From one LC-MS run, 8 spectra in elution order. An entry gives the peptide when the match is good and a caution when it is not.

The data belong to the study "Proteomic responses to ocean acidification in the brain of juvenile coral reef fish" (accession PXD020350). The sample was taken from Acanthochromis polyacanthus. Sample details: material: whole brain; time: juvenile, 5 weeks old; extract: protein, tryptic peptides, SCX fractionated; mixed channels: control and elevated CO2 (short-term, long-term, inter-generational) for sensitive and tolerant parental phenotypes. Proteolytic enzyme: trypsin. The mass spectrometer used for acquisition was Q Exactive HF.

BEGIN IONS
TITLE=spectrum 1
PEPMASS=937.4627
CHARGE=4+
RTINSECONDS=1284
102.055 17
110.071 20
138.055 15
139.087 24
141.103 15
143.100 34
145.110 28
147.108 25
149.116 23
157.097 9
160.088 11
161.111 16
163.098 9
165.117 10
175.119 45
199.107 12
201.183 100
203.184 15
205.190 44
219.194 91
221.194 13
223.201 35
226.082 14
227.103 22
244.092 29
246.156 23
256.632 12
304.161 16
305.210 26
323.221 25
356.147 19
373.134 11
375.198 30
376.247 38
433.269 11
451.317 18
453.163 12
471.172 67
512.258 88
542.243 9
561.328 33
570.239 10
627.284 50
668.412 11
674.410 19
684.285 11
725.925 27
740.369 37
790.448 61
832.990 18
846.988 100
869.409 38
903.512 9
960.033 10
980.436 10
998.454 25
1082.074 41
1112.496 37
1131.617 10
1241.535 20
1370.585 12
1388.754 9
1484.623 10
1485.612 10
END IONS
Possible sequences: {"[+304.2054]-AGQLTQK[+304.2054]DELPEEDVNEENEEIDHAER with an M+1 precursor": "95%", "[+304.2054]-AGQLTQK[+304.2054]DELPEEDVN[+0.9840]EENEEIDHAER": "5%"}
The 1 Da shift has two readings: isotope or deamidation.
Explained intensity: 62%
Ion assignments for the leading candidate: 846.988 is b10^2, 512.258 is y4, 471.172 is internal PEED, 790.448 is b9^2, 627.284 is y5, 175.119 is y1, 1082.074 is b14^2, 376.247 is b1, 869.409 is y7, 1112.496 is y9, 740.369 is y6, 561.328 is b3, 375.198 is y3, 244.092 is internal NE, 725.925 is b8^2, 305.210 is tag ion, 998.454 is y8, 227.103 is internal PE, 1241.535 is y10, 110.071 is imm(H), 356.147 is internal PEE, 674.410 is b4, 102.055 is imm(E), 304.161 is y2, 226.082 is internal NE-18, 1370.585 is y11, 256.632 is y4^2, 199.107 is internal PE-28, 684.285 is internal PEEDVN, 373.134 is internal NEE, 668.412 is b7^2, 433.269 is b2, 570.239 is internal PEEDV, 1484.623 is y12, 960.033 is b12^2, 980.436 is y8-18, 1131.617 is b15^2, 903.512 is b6

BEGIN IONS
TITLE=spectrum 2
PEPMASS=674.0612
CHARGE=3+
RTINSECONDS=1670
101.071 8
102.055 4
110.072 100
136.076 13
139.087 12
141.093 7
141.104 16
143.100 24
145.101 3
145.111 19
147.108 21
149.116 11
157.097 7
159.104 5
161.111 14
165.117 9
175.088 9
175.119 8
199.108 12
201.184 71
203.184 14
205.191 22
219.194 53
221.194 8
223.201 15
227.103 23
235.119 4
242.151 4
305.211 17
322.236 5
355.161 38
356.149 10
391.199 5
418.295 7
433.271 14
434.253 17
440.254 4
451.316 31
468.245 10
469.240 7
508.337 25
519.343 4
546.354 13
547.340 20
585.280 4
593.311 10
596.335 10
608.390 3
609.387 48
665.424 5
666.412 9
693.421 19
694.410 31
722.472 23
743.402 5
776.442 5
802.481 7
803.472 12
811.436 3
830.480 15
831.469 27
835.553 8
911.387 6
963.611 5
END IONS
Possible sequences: {"[+304.2054]-Q[+0.9840]LFHPEQLITGK[+304.2054]": "50%", "[+304.2054]-QLFHPEQ[+0.9840]LITGK[+304.2054]": "25%", "[+304.2054]-QLFHPEQLITGK[+304.2054] with an M+1 precursor": "10%"}
Ion assignments for the leading candidate: 110.072 is imm(H), 609.387 is y3, 355.161 is internal PEQ, 451.316 is y1, 694.410 is b3, 831.469 is b4, 508.337 is y2, 722.472 is y4, 547.340 is b2, 434.253 is b1, 305.211 is tag ion, 803.472 is a4, 468.245 is internal PEQL, 593.311 is b7^2, 666.412 is a3, 835.553 is y5, 101.071 is imm(Q), 963.611 is y6, 519.343 is a2, 102.055 is imm(E)

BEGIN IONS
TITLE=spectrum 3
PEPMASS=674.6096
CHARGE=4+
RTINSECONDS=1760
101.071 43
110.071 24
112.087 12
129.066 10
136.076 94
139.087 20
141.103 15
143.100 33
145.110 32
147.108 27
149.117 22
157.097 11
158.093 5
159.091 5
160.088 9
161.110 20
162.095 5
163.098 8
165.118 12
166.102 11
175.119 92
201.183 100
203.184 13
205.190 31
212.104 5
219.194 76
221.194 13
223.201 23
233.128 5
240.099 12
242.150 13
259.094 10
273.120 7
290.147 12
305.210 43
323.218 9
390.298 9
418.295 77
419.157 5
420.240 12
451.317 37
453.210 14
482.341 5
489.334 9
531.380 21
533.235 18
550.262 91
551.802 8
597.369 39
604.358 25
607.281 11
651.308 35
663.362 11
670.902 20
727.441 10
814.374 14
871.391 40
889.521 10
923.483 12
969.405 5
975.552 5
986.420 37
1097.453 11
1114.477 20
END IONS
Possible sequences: {"[+304.2054]-LIK[+304.2054]DDFLQQN[+0.9840]GYTPYDR": "90%"}
Explained intensity: 53%
Ion assignments: 136.076 is imm(Y), 175.119 is y1, 550.262 is y4, 418.295 is b1, 305.210 is tag ion, 101.071 is imm(Q), 871.391 is y7, 597.369 is b5^2, 986.420 is y8, 651.308 is y5, 531.380 is b2, 1114.477 is y9, 670.902 is b6^2, 533.235 is y4-17, 453.210 is y3, 814.374 is y6, 242.150 is internal LQ, 290.147 is y2, 112.087 is imm(R-17), 663.362 is internal K[+304.2054]DD, 1097.453 is y9-17, 727.441 is b7^2, 390.298 is a1, 273.120 is y2-17, 158.093 is y1-17, 482.341 is b3^2, 969.405 is y8-17

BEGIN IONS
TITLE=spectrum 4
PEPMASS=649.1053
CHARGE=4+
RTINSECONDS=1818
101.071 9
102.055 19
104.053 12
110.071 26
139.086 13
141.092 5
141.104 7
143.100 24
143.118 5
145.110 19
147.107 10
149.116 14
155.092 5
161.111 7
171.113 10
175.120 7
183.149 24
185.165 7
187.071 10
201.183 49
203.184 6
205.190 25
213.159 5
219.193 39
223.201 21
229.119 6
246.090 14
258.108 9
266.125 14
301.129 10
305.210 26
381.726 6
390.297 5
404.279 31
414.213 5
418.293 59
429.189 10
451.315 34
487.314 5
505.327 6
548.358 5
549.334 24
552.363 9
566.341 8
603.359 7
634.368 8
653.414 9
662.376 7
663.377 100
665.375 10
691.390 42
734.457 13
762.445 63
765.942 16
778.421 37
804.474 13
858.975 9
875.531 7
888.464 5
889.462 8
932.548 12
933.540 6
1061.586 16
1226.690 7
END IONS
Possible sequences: {"[+304.2054]-VTEGLQEVILYHQPDDK[+304.2054] with an M+1 precursor": "85%", "[+304.2054]-VTEGLQEVILYHQ[+0.9840]PDDK[+304.2054]": "10%"}
The 1 Da shift has two readings: isotope or deamidation.
Explained intensity: 28%
Ion assignments for the leading candidate: 691.390 is b4, 778.421 is y4, 451.315 is y1, 404.279 is b1, 110.071 is imm(H), 305.210 is tag ion, 102.055 is imm(E), 804.474 is b5, 429.189 is internal YHQ, 101.071 is imm(Q), 566.341 is y2, 634.368 is b3, 889.462 is y5-17, 505.327 is b2, 487.314 is b2-18, 888.464 is y5-18, 414.213 is internal LYH

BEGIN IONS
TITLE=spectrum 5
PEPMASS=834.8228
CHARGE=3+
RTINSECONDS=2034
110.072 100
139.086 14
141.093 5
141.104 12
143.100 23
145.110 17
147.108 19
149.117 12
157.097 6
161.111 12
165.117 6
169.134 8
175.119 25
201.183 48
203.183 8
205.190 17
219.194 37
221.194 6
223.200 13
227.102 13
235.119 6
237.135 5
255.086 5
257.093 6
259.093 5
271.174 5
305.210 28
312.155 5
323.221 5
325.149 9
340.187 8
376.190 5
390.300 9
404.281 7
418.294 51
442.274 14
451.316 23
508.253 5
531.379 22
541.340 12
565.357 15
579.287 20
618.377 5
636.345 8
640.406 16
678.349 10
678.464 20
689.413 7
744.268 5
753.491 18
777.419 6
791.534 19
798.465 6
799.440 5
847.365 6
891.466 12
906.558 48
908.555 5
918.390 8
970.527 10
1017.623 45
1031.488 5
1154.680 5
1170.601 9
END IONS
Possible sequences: {"[+304.2054]-ILFLDPSGTVHPEIINK[+304.2054] with an M+1 precursor": "99%"}
Explained intensity: 42% | Protein match: Thioredoxin domain-containing protein 12 (A0A3Q1FWS5) | Taxon: Acanthochromis polyacanthus
Ion assignments: 110.072 is imm(H), 418.294 is b1, 906.558 is b5, 1017.623 is y6, 305.210 is tag ion, 451.316 is y1, 531.379 is b2, 579.287 is internal PSGTVH, 791.534 is b4, 565.357 is y2, 390.300 is a1, 340.187 is internal PEI, 618.377 is y8-18^2, 1154.680 is y7

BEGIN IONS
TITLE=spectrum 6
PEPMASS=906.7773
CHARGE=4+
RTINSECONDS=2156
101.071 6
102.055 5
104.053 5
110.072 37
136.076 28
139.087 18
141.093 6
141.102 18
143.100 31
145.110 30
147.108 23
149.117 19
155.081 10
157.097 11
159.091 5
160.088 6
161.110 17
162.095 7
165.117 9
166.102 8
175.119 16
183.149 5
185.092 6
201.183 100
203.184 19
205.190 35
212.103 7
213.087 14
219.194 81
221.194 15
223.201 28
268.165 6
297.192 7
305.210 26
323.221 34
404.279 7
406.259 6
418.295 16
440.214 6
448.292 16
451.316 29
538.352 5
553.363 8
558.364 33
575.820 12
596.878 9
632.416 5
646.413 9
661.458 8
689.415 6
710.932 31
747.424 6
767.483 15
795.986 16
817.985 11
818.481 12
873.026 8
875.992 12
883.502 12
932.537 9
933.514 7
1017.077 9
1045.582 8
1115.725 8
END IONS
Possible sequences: {"[+304.2054]-TGK[+304.2054]PLSVELGPGIMGSIFDGIQRPLK[+304.2054] with an M+1 precursor": "99%"}
Explained intensity: 30%
Ion assignments: 558.364 is y7^2, 710.932 is b8^2, 451.316 is y1, 305.210 is tag ion, 448.292 is b3^2, 795.986 is b10^2, 767.483 is b9^2, 883.502 is y13^2, 818.481 is y12^2 13C, 817.985 is y12^2, 596.878 is b6^2, 646.413 is b7^2, 1017.077 is y16^2, 873.026 is b12^2, 1045.582 is y17^2, 1115.725 is y7, 661.458 is y3, 553.363 is b5^2, 212.103 is internal GPG, 406.259 is b1, 101.071 is imm(Q), 689.415 is y9^2, 268.165 is internal LGP, 104.053 is imm(M), 102.055 is imm(E)

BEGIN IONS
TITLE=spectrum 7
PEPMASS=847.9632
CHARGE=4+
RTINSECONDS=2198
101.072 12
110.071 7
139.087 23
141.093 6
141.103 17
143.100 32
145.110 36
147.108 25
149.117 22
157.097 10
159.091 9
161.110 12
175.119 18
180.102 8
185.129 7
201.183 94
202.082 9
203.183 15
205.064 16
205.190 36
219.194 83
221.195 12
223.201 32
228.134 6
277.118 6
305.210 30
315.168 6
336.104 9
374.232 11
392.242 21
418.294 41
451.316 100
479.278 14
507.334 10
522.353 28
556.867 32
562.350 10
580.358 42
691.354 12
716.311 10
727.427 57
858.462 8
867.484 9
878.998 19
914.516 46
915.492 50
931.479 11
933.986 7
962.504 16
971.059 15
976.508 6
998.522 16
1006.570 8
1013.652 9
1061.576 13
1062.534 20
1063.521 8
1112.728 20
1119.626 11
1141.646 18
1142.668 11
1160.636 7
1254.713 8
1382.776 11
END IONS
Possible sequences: {"[+304.2054]-IYK[+304.2054]VPSTETEALASNLM[+15.9949]GMFEK[+304.2054] with an M+1 precursor": "90%"}
Explained intensity: 42%
Ion assignments: 451.316 is y1, 727.427 is y3, 915.492 is y5, 914.516 is b11^2, 580.358 is y2, 418.294 is b1, 556.867 is b4^2, 305.210 is tag ion, 1062.534 is y6, 1112.728 is b4, 878.998 is b10^2, 998.522 is y6-64, 971.059 is b12^2, 931.479 is y14^2, 562.350 is y2-18, 507.334 is b3^2, 336.104 is internal M[+15.9949]GM, 1013.652 is b3, 1006.570 is b13^2, 858.462 is y4, 315.168 is internal SNL

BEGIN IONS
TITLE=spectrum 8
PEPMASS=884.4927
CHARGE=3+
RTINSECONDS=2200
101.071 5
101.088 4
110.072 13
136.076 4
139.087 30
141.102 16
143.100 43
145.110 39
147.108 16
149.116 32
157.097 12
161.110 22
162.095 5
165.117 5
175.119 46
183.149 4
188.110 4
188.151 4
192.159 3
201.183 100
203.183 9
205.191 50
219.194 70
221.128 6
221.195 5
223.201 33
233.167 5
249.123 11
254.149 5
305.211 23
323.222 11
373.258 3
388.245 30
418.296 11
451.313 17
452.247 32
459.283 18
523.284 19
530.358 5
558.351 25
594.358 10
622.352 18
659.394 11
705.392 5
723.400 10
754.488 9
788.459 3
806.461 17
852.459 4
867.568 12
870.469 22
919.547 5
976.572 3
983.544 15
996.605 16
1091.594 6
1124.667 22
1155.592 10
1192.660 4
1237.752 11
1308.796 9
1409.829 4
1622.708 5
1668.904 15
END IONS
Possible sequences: {"[+304.2054]-M[+15.9949]AVTFIGN[+0.9840]STAIQELFK[+304.2054]R": "95%"}
Explained intensity: 38% | Protein match: Tubulin beta chain (A0A3Q1EK68) | Taxon: Acanthochromis polyacanthus
Ion assignments: 175.119 is y1, 452.247 is b1, 558.351 is b3-64, 305.211 is tag ion, 870.469 is b5, 1124.667 is y6, 523.284 is b2, 622.352 is b3, 459.283 is b2-64, 806.461 is y11^2, 996.605 is y5, 1668.904 is y12, 983.544 is b6, 867.568 is y4, 1237.752 is y7, 723.400 is b4, 594.358 is a3, 1155.592 is b8, 754.488 is y3, 1308.796 is y8, 1091.594 is y17-18^2, 705.392 is b4-18, 919.547 is b6-64, 101.071 is imm(Q), 1409.829 is y9, 852.459 is b5-18, 976.572 is b7-64